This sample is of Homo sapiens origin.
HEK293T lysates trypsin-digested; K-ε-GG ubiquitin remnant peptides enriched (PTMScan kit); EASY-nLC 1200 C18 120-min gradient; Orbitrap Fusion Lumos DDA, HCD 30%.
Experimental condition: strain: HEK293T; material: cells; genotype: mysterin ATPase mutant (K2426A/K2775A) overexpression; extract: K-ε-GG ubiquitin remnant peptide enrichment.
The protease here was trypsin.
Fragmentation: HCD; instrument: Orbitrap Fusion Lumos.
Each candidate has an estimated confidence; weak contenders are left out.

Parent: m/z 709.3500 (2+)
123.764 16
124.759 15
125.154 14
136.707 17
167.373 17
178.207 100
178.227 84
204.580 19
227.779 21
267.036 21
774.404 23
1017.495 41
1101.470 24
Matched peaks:
- y5, 774.40
- y7, 1017.50
Leading candidate: ATDLDQEVK(gg)ER (0.60)